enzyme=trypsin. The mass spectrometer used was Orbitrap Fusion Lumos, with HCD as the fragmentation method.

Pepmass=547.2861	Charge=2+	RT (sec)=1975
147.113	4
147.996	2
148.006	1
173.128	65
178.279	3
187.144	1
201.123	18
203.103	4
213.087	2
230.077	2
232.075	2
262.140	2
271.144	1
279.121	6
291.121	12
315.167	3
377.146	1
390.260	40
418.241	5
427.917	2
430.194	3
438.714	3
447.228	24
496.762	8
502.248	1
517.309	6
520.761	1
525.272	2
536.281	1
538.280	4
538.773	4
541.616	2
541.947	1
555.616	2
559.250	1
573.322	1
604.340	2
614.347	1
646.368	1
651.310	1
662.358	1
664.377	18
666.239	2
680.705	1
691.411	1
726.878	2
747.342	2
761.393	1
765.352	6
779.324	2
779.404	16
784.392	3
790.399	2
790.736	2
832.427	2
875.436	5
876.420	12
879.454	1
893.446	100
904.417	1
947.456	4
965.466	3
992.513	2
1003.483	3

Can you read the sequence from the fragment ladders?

Given a precursor m/z of 547.2861 and a charge of 2+, the neutral mass equals 1092.558 Da.

From a start of water plus a proton (19.018), the y ions read from the C-terminal end:
y1 147.113: +128.095 = K
y2 262.140: +115.027 = D
y3 418.241: +156.101 = R
y4 517.309: +99.068 = V
y5 664.377: +147.068 = F
y6 779.404: +115.027 = D
y7 893.446: +114.042 = N
y8 992.513: +99.067 = V
Whole peptide (MH+) minus the last y ion: 101.05 = T

b ladder from the N-terminus, baseline proton = 1.007:
b2 201.123: +200.116 = possibly L/I + S, or T + V
b3 315.167: +114.044 = N
b4 430.194: +115.027 = D
b(n) 832.427: +402.233 = an unresolved gap
b(n) 947.456: +115.029 = D
MH+ - H2O - last b ion: 128.10 = K

TVNDFVRDK, calculated mass 1092.556 Da, is the peptide that was matched.

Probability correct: 99%
Peaks accounted for:
| m/z | ion |
|---|---|
| 147.113 | y1 |
| 173.128 | a2 |
| 201.123 | b2 |
| 230.077 | internal ND |
| 262.140 | y2 |
| 315.167 | b3 |
| 377.146 | internal NDF |
| 418.241 | y3 |
| 430.194 | b4 |
| 438.714 | y7-17^2 |
| 447.228 | y7^2 |
| 496.762 | y8^2 |
| 517.309 | y4 |
| 538.280 | prec-18^2 |
| 538.773 | prec-17^2 |
| 559.250 | b5-18 |
| 646.368 | y5-18 |
| 664.377 | y5 |
| 761.393 | y6-18 |
| 779.404 | y6 |
| 832.427 | b7 |
| 875.436 | y7-18 |
| 876.420 | y7-17 |
| 893.446 | y7 |
| 947.456 | b8 |
| 992.513 | y8 |